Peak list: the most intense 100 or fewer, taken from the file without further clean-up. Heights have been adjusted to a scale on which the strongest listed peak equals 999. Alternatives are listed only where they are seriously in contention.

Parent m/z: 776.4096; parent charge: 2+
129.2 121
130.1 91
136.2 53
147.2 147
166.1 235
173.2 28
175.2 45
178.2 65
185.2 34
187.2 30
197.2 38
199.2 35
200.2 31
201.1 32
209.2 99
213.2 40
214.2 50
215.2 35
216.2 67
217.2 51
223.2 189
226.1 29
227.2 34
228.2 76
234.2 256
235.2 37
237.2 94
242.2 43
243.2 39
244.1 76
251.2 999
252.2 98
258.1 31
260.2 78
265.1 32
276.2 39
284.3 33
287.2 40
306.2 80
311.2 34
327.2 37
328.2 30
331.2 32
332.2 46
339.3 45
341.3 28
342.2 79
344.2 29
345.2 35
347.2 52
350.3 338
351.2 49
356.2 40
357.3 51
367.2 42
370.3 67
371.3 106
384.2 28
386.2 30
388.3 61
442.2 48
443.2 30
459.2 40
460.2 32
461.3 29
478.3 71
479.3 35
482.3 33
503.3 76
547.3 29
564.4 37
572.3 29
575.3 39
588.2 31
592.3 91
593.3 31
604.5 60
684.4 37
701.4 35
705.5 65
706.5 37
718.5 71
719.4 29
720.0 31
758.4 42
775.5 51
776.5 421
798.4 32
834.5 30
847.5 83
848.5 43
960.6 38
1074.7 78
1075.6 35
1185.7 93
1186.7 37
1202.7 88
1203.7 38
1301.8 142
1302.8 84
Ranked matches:
1. LHVQNIENTDQIK (99%)
PTMs: none
Monoisotopic mass: 1550.8053 Da
Precursor error: -0.4 ppm
Intensity explained: 53%
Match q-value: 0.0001
Protein match: Transport and Golgi organization protein 1 isoform X1 (LOC412103, A0A7M7L661)
Organism: Apis mellifera
Measured neutral mass: 1550.805 Da
Order taken from the database: L1-H2
Peak labels: 251.2 [b2], 350.3 [b3], 234.2 [b2-NH3], 223.2 [a2], 147.2 [y1], 1301.8 [y11], 129.2 [y1-H2O], 371.3 [y3-NH3], 1185.7 [y10-NH3], 592.3 [b5], 1202.7 [y10], 1302.8 [y11 iso1], 847.5 [y7], 260.2 [y2], 1074.7 [y9], 503.3 [y4], 478.3 [b4], 718.5 [y6], 370.3 [y3-H2O], 705.5 [b6], 388.3 [y3], 604.5 [y5], 351.2 [b3 iso1], 332.2 [b3-H2O], 848.5 [y7 iso1], 575.3 [b5-NH3], 1203.7 [y10 iso1], 960.6 [y8], 706.5 [b6 iso1], 564.4 [a5], 1186.7 [y10-NH3 iso1], 701.4 [y6-NH3], 1075.6 [y9 iso1], 593.3 [b5 iso1], 834.5 [b7], 719.4 [y6 iso1]

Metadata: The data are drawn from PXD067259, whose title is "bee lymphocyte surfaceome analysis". The sample was sourced from Apis mellifera. Recorded for this sample: material: hemocytes; extract: cell-surface tryptic shaving peptides. Digestion was done with trypsin. The peptide ions were fragmented by HCD; the mass spectrometer was Orbitrap Exploris 240. Expect fragment mass errors of up to 0.5 m/z.